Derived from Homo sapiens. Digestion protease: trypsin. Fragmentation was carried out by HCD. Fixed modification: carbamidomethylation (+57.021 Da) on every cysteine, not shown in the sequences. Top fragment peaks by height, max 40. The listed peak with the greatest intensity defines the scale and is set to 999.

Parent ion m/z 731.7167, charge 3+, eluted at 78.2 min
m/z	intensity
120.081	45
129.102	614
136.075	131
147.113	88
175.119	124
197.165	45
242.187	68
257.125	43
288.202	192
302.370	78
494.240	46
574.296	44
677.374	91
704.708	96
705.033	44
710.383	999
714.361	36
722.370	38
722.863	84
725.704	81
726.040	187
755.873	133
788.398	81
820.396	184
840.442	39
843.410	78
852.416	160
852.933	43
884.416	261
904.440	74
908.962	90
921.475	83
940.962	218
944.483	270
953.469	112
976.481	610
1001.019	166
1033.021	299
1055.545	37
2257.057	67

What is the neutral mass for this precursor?
From (m/z − 1.00728) × 3 we get 2192.128 Da.

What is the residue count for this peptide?
Length: 18 residues.

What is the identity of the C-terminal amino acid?
R = arginine.

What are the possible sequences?
KLALQEFSELNERM(+15.99)AELR
Probability: 99%

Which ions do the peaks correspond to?
175.119 y1, 288.202 y2, 574.296 y9 2+, 755.873 y12 2+, 820.396 y13 2+, 884.416 y14 2+, 940.962 y15 2+, 976.481 y16 2+, 1033.021 y17 2+, 242.187 b2, 953.469 b16 2+, 852.416 y14-CH4SO 2+, 908.962 y15-CH4SO 2+, 944.483 y16-CH4SO 2+, 1001.019 y17-CH4SO 2+, 710.383 p-CH4SO 3+, 725.704 p-H2O 3+, 726.040 p-NH3 3+, 120.081 immonium F

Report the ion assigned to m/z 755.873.
The annotation at m/z 755.873 is y12 2+, which stands for the last 12 residues (FSELNERMAELR), charge 2+.